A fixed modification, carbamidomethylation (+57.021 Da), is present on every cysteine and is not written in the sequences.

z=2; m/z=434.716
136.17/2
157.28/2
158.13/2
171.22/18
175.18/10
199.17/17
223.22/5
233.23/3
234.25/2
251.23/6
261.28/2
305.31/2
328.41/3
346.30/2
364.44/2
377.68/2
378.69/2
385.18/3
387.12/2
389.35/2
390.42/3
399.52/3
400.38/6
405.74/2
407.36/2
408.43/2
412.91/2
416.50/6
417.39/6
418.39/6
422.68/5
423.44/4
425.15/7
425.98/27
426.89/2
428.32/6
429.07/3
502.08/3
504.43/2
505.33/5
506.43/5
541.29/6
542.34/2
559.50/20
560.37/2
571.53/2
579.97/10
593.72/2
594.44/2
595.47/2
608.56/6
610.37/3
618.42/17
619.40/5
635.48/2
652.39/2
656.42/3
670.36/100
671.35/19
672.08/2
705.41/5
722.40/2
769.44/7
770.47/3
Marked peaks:
ion	m/z
y4	541.29
y5 +E	670.36
y6 +V	769.44
b2 +VV	199.17
b3 +E	328.41
b5 +CF	635.48
a2	171.22
parent-H2O++	425.98
y4 13C	542.34
y5 13C	671.35
y6 13C	770.47
Putative peptide: VVECFSK, 99%
Modifications: only the fixed ones
Elemental formula: C38H61N9O12S
Monoisotopic mass: 867.4160 Da
Matched intensity: 49%

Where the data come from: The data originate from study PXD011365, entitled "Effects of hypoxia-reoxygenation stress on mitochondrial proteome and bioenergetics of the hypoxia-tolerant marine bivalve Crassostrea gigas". Organism of origin: Magallana gigas. The study asks how hypoxia-reoxygenation stress changes mitochondrial function and the mitochondrial proteome and phosphoproteome of the hypoxia-tolerant Pacific oyster. Gill mitochondria from oysters exposed to normoxia (control), 24 h hypoxia, or hypoxia followed by 1 h reoxygenation were analysed. Total mitochondrial proteome (n=3 per condition) and phosphoprotein-enriched fractions (n=5 per condition) were measured. The sample: material: gill mitochondria; extract: phosphoprotein-enriched mitochondrial proteins. Peptides were generated by digestion with trypsin. Fragments were measured at unit resolution, so match them within 0.5 m/z.